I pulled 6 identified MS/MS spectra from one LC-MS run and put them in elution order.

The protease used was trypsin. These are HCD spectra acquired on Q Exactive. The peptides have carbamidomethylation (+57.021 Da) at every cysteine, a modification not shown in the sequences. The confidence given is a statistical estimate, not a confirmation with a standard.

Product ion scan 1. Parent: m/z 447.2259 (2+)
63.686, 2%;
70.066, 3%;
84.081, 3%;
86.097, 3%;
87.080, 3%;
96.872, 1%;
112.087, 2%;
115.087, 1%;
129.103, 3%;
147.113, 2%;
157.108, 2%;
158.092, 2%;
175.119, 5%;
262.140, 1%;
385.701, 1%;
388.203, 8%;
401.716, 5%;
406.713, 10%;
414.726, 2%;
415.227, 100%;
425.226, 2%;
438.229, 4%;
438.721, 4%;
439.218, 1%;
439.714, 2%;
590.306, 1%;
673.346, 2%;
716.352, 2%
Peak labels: 175.119 -> y1; 590.306 -> y5; 157.108 -> y1-H2O; 158.092 -> y1-NH3; 673.346 -> y6-CH4SO; 415.227 -> parent-CH4SO++; 438.229 -> parent-H2O++; 86.097 -> L/I immonium; 112.087 -> R-NH3 immonium
Interpretation: RM(+15.99)AACLR
Confidence: good, 90%
PTMs: oxidation on M2 | Formula: C34H64N14O10S2 | Precursor error: +0.1 ppm

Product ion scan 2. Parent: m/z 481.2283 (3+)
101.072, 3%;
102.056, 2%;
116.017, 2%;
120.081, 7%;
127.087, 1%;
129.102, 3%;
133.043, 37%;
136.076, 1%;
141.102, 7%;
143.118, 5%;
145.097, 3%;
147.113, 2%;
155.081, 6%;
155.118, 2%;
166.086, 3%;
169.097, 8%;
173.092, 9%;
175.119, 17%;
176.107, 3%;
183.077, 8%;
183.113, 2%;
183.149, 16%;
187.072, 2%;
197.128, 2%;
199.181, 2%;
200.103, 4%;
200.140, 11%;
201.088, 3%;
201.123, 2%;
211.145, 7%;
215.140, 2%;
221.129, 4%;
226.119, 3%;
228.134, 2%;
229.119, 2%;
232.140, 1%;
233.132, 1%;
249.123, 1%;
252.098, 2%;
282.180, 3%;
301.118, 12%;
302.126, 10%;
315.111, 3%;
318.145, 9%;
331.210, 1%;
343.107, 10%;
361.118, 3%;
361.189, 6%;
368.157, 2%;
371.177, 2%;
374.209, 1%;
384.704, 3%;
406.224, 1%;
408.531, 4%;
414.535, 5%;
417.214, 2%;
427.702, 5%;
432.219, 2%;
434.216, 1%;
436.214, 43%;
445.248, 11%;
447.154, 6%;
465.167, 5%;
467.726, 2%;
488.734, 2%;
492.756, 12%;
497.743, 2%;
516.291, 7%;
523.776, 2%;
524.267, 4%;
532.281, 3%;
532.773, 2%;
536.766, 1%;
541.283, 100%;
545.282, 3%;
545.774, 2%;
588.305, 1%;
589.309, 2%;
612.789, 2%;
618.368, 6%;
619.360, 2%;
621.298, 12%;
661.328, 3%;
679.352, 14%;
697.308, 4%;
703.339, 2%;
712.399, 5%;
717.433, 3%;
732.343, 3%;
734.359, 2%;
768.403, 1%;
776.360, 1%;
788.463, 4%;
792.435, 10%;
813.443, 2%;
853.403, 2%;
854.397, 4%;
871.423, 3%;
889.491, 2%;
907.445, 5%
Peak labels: 175.119 -> y1; 871.423 -> y7; 436.214 -> y7++; 492.756 -> y8++; 541.283 -> y9++; 361.189 -> y9+++; 621.298 -> y10++; 414.535 -> y10+++; 201.088 -> b2; 361.118 -> b3; 853.403 -> y7-H2O; 854.397 -> y7-NH3; 427.702 -> y7-NH3++; 532.281 -> y9-H2O++; 532.773 -> y9-NH3++; 612.789 -> y10-NH3++; 183.077 -> b2-H2O; 343.107 -> b3-H2O; 102.056 -> a1; 173.092 -> a2; 183.149 -> internal PL-CO; 211.145 -> internal PL; 371.177 -> internal CPL; 697.308 -> internal PCARPD; 133.043 -> C(cam) immonium
Interpretation: EACPLPCARPDR
Confidence: good, 90%
PTMs: only the fixed ones | Formula: C58H96N20O19S2 | Precursor error: +2.0 ppm

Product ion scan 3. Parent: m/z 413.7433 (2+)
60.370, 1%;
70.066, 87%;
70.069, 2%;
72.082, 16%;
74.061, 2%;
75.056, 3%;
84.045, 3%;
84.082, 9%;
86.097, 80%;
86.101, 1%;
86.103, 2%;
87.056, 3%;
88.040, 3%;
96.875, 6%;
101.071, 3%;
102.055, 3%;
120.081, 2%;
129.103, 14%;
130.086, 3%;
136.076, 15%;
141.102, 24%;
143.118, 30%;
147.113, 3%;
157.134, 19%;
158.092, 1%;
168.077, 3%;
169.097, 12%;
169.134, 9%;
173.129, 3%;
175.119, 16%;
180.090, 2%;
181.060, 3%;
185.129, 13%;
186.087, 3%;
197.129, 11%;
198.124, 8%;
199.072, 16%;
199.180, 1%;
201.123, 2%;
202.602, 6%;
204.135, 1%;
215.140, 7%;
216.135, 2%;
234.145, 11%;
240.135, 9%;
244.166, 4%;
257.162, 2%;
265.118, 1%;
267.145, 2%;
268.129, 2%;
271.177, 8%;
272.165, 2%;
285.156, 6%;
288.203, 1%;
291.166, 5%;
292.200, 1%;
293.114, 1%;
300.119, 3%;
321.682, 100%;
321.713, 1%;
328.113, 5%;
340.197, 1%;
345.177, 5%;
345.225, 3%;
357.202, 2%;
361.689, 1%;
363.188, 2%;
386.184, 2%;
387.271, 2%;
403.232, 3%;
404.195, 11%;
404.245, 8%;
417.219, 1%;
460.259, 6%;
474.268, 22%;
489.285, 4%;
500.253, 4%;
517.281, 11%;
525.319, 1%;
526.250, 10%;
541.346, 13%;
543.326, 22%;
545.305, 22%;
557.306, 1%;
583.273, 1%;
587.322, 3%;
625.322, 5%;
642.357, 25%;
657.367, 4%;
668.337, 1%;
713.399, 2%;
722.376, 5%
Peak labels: 175.119 -> y1; 403.232 -> y3; 474.268 -> y4; 545.305 -> y5; 642.357 -> y6; 321.682 -> y6++; 713.399 -> y7; 357.202 -> y7++; 185.129 -> b2; 158.092 -> y1-NH3; 157.134 -> a2; 141.102 -> internal AP-CO; 169.097 -> internal AP; 240.135 -> internal APA; 70.066 -> P immonium; 86.097 -> L/I immonium; 88.040 -> D immonium
Interpretation: IAPAALDR
Confidence: firm, 98%
PTMs: none | Formula: C36H63N11O11 | Precursor error: +1.4 ppm

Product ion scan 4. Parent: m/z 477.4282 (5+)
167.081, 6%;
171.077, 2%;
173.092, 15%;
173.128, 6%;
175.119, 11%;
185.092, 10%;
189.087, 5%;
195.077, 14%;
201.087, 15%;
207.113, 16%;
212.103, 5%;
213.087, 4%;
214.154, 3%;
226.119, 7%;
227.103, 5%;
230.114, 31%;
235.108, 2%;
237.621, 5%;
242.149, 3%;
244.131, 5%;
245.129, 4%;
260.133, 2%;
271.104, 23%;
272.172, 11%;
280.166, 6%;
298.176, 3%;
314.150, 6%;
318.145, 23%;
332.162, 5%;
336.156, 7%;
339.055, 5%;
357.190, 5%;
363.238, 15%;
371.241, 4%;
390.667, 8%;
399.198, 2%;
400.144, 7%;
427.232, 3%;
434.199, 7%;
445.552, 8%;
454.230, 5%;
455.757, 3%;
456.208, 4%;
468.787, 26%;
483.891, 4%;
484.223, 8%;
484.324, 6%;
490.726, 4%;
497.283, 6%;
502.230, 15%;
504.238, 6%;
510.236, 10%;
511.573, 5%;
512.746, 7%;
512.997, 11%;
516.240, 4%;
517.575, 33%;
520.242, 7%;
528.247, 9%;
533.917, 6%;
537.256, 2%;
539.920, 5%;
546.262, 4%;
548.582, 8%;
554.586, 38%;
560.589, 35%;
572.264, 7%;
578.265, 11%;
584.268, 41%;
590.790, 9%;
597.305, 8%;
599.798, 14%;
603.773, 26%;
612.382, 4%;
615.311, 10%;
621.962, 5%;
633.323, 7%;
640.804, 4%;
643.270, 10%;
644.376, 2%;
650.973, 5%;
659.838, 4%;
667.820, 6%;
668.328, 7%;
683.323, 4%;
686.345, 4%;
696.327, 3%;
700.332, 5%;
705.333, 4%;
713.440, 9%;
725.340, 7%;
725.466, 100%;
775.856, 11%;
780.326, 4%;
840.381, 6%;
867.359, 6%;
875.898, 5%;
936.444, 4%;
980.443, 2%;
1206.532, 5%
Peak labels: 271.104 -> y2; 399.198 -> y3; 528.247 -> y4; 643.270 -> y5; 780.326 -> y6; 390.667 -> y6++; 867.359 -> y7; 980.443 -> y8; 490.726 -> y8++; 1206.532 -> y10; 603.773 -> y10++; 667.820 -> y11++; 445.552 -> y11+++; 725.340 -> y12++; 483.891 -> y12+++; 775.856 -> y13++; 517.575 -> y13+++; 840.381 -> y14++; 560.589 -> y14+++; 875.898 -> y15++; 584.268 -> y15+++; 621.962 -> y16+++; 650.973 -> y17+++; 683.323 -> y18+++; 189.087 -> b2; 336.156 -> b3; 520.242 -> b5; 633.323 -> b6; 510.236 -> y4-H2O; 171.077 -> b2-H2O; 318.145 -> b3-H2O; 502.230 -> b5-H2O; 615.311 -> b6-H2O; 686.345 -> b7-H2O; 280.166 -> internal PSL-H2O; 298.176 -> internal PSL; 314.150 -> internal FPS-H2O; 332.162 -> internal FPS; 668.328 -> y11++ isotope
Interpretation: STFPSLAETDKPELSHDEKHD
Confidence: firm, 99%
PTMs: none | Formula: C102H155N27O39 | Precursor error: +3.0 ppm

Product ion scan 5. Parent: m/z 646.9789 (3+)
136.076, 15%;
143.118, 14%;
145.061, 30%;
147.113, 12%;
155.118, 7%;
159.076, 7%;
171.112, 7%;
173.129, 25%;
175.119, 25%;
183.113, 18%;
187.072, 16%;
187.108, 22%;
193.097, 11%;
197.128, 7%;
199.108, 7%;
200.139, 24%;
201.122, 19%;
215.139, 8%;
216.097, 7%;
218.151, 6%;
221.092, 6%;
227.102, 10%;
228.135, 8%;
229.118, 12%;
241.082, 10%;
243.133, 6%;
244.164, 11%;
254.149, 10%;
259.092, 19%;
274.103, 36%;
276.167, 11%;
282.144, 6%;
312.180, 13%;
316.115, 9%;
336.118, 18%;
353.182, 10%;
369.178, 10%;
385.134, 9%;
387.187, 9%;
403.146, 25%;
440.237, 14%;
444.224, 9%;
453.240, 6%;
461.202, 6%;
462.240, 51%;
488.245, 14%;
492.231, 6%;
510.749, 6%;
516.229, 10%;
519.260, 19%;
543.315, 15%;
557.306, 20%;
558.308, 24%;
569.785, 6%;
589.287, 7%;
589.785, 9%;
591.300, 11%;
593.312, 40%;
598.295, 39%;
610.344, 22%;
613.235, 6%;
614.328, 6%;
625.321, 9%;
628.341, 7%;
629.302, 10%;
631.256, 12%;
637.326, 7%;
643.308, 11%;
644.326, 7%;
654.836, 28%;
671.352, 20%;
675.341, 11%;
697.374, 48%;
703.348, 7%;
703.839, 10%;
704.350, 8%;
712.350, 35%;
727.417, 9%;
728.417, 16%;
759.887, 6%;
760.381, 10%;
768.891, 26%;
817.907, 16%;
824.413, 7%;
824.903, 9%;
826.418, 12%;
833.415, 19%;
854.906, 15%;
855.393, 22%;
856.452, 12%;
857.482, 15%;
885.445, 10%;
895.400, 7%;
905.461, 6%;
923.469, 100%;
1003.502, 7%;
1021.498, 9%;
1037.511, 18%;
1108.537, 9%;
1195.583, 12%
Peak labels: 175.119 -> y1; 312.180 -> y2; 440.237 -> y3; 610.344 -> y5; 697.374 -> y6; 826.418 -> y7; 923.469 -> y8; 462.240 -> y8++; 1037.511 -> y9; 519.260 -> y9++; 569.785 -> y10++; 1195.583 -> y11; 598.295 -> y11++; 654.836 -> y12++; 712.350 -> y13++; 768.891 -> y14++; 833.415 -> y15++; 145.061 -> b2; 274.103 -> b3; 403.146 -> b4; 516.229 -> b5; 631.256 -> b6; 593.312 -> y5-NH3; 905.461 -> y8-H2O; 510.749 -> y9-NH3++; 589.287 -> y11-H2O++; 589.785 -> y11-NH3++; 703.348 -> y13-H2O++; 703.839 -> y13-NH3++; 759.887 -> y14-H2O++; 760.381 -> y14-NH3++; 824.413 -> y15-H2O++; 824.903 -> y15-NH3++; 385.134 -> b4-H2O; 143.118 -> internal LG-CO; 159.076 -> internal GT; 171.112 -> internal LG; 187.072 -> internal GE; 199.108 -> internal PE-CO; 201.122 -> internal LD-CO; 215.139 -> internal EL-CO; 216.097 -> internal TN; 227.102 -> internal PE; 229.118 -> internal LD; 241.082 -> internal EE-H2O; 243.133 -> internal EL; 259.092 -> internal EE; 316.115 -> internal GEE; 387.187 -> internal DLGT
Interpretation: SGEELDLGTNPESGIQHR
Confidence: firm, 99%
PTMs: none | Formula: C79H127N25O32 | Precursor error: +3.6 ppm

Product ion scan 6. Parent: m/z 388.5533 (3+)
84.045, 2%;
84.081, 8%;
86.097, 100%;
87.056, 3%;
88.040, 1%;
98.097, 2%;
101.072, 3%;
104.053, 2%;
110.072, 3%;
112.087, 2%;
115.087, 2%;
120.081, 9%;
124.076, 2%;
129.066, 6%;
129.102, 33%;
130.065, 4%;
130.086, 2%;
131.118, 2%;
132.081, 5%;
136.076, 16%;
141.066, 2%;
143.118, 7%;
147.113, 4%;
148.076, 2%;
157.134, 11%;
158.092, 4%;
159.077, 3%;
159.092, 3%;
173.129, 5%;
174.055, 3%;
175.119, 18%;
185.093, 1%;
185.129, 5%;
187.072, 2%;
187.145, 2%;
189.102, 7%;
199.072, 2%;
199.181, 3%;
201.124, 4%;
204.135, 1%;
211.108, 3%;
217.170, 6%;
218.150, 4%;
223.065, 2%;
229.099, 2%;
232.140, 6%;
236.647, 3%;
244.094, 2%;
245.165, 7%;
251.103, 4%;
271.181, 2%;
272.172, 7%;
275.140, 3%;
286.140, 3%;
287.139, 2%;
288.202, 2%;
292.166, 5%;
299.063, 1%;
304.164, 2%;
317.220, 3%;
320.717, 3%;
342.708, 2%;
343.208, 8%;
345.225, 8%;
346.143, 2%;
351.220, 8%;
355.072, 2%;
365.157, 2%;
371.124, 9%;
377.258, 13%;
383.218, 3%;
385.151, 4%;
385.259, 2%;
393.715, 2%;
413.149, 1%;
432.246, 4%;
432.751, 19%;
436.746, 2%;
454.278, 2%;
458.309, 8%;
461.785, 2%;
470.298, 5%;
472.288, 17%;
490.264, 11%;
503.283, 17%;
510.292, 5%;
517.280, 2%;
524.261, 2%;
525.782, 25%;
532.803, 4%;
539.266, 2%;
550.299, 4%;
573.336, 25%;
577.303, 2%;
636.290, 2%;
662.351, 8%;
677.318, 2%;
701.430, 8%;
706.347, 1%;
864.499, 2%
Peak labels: 175.119 -> y1; 232.140 -> y2; 345.225 -> y3; 458.309 -> y4; 573.336 -> y5; 701.430 -> y6; 351.220 -> y6++; 864.499 -> y7; 432.751 -> y7++; 490.264 -> y8++; 525.782 -> y9++; 185.129 -> b2; 706.347 -> b6; 158.092 -> y1-NH3; 342.708 -> y6-NH3++; 157.134 -> a2; 159.077 -> internal AD-CO; 187.072 -> internal AD; 292.166 -> internal YK; 470.298 -> internal KDIL; 84.081 -> K-NH3 immonium; 86.097 -> L/I immonium; 88.040 -> D immonium; 112.087 -> R-NH3 immonium; 136.076 -> Y immonium
Interpretation: IADYKDILGR
Confidence: firm, 99%
PTMs: none | Formula: C52H86N14O16 | Precursor error: +3.0 ppm